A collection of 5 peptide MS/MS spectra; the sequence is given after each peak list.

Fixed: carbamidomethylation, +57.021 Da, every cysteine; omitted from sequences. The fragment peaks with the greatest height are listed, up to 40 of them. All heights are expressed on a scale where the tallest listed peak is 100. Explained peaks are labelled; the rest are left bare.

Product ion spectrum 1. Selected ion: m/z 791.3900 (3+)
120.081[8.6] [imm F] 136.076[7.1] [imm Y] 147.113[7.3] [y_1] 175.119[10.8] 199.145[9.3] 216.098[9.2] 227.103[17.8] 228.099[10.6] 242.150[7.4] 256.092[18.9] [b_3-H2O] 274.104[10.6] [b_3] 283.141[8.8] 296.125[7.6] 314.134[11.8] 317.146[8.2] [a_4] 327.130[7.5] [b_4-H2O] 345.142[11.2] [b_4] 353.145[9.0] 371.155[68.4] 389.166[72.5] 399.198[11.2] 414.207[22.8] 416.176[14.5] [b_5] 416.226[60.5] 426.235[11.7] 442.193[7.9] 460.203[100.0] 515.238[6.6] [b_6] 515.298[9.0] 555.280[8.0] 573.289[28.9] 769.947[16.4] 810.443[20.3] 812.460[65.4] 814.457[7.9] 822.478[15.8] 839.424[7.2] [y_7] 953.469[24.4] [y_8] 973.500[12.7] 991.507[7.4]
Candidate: DSAAAVVVYDITN(+0.98)VNSFQQTTK 0.85; or none of these 0.15
Intensity explained: 17%

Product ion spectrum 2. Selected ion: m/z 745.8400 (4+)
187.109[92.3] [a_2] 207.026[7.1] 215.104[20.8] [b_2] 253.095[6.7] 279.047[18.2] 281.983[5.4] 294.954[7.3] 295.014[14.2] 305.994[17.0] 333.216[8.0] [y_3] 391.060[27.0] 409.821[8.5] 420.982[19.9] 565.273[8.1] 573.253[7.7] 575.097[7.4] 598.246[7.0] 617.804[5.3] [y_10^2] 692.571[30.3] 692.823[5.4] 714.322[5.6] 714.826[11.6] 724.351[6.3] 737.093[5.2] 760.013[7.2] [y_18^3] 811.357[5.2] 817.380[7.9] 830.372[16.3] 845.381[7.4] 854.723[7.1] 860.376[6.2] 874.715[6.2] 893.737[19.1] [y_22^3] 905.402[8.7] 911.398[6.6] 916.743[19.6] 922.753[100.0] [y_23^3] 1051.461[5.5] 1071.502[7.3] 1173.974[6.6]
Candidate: DVSTENGHHFWSHPDREKEDEDVSK 0.90
Intensity explained: 43%
Source protein: Sarcoplasmic reticulum histidine-rich calcium-binding protein (HRC, P23327)

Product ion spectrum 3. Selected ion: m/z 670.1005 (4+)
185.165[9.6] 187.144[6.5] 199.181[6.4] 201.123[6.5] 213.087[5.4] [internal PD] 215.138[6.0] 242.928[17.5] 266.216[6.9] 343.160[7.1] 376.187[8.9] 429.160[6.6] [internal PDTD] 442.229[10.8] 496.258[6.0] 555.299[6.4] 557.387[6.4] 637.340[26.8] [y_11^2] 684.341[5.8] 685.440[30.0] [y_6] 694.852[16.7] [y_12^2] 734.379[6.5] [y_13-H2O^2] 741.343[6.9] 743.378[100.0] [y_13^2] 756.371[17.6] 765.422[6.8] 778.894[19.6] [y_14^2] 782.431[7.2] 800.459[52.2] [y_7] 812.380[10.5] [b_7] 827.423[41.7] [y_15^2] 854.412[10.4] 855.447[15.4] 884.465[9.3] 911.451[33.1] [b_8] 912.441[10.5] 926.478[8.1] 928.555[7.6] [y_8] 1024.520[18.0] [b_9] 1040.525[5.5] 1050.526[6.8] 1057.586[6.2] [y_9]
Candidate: GLMELHMVLPAPDTDEKN(+0.98)GLNLLR 0.90
Intensity explained: 64%
Source protein: Stalled ribosome sensor GCN1 (GCN1, Q92616)

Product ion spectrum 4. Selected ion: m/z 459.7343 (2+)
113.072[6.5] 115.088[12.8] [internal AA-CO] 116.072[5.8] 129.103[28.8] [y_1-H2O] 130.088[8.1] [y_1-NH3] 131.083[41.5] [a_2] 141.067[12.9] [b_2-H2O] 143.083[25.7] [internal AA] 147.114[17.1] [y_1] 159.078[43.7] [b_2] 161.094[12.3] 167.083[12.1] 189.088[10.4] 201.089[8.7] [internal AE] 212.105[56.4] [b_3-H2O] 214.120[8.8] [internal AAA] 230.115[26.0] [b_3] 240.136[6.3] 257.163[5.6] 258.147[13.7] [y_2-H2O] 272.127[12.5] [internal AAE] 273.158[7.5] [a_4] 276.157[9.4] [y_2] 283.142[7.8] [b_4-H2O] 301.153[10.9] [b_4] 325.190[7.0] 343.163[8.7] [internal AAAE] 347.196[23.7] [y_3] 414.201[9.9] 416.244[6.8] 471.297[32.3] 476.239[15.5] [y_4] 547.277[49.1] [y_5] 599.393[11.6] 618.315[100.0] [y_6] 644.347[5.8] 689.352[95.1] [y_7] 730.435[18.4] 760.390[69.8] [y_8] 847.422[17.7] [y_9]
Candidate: ASAAAAEAEK 0.99
Intensity explained: 83%
Source protein: Uroplakin-1a (UPK1A, O00322)

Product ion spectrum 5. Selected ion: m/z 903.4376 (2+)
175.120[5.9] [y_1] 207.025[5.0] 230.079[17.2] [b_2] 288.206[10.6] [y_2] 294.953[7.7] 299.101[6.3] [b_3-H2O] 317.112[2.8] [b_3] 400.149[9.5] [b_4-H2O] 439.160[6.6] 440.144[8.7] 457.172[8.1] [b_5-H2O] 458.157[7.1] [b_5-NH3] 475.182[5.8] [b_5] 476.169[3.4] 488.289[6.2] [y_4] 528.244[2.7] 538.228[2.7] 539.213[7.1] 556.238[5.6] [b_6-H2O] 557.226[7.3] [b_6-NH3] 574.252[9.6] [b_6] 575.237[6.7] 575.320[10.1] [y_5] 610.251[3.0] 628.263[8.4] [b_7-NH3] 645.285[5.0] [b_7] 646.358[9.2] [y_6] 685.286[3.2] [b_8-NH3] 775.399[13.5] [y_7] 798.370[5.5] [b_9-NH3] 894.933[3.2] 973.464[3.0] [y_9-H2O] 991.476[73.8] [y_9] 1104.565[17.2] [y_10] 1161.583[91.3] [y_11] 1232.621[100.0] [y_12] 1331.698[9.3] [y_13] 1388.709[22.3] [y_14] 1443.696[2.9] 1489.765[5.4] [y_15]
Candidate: NN(+0.98)STGVAGLSEEASAELR 0.95
Intensity explained: 89%
Source protein: Sarcoplasmic reticulum histidine-rich calcium-binding protein (HRC, P23327)

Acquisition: Biological source: Homo sapiens. Cleavage enzyme: trypsin. The technique used to fragment the peptides was HCD.